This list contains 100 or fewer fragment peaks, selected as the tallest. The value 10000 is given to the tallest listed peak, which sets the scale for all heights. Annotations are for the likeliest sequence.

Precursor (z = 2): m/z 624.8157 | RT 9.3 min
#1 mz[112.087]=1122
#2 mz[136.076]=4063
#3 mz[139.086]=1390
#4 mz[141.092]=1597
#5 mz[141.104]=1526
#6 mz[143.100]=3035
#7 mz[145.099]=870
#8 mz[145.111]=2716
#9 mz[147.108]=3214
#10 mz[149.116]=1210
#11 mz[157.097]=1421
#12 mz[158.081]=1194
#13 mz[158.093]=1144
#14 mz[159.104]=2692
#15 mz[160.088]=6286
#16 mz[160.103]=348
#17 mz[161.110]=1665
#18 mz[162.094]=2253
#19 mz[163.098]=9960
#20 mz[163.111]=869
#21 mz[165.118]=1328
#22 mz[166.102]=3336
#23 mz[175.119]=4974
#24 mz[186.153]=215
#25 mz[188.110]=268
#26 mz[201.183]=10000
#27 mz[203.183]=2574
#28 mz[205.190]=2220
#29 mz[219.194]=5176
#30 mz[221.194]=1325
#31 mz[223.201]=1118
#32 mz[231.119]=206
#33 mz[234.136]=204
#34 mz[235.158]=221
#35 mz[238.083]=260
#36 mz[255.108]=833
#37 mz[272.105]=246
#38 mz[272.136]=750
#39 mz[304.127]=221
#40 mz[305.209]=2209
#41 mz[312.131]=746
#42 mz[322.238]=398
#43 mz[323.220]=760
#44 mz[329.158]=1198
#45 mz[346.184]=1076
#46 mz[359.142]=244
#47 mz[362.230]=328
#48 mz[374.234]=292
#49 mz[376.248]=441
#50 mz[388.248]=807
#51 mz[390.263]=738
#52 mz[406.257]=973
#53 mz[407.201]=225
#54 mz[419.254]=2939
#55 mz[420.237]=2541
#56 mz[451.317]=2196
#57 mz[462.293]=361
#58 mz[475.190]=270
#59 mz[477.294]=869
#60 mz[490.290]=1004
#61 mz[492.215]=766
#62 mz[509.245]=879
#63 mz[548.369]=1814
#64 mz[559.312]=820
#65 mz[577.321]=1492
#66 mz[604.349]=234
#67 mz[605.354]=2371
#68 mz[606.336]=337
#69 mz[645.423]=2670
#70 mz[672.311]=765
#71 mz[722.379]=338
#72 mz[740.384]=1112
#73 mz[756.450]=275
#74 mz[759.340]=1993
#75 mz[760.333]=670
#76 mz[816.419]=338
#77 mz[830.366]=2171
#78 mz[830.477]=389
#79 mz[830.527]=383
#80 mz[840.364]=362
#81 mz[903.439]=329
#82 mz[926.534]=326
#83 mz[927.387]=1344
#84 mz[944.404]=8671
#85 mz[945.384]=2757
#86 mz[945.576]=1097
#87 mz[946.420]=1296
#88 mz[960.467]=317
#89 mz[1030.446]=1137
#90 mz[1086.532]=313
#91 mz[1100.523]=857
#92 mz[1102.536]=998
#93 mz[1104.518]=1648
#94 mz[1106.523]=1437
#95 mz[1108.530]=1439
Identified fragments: 175.119 = y1+, 136.076 = Y immonium, 419.254 = b1+, 305.209 = cleaved tag, 830.366 = y7+, 759.340 = y6+, 577.321 = b3+, 329.158 = y3-NH3+, 158.093 = y1-NH3+, 112.087 = R-NH3 immonium, 740.384 = b4+, 346.184 = y3+, 490.290 = b2+, 509.245 = y4+, 559.312 = b3-H2O+, 492.215 = y4-NH3+, 672.311 = y5+, 272.136 = y2-NH3+, 462.293 = a2+, 722.379 = b4-H2O+, 903.439 = b5+, 960.467 = b6+
Ranked matches:
1) [iTRAQ8plex]-NASYYGNR - 99%
Elemental formula: C47[13C]7H81N16[15N]O17 | Theoretical neutral mass: 1247.6202 Da | Precursor mass error: -2.6 ppm | Matched intensity: 21% | Bond coverage: 7 of 7 | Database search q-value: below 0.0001 | Measured neutral mass: 1247.617 Da

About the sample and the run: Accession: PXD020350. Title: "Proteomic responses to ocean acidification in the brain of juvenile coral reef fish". The sample comes from Acanthochromis polyacanthus. Digestion of the proteins employed trypsin. Instrument = Q Exactive HF.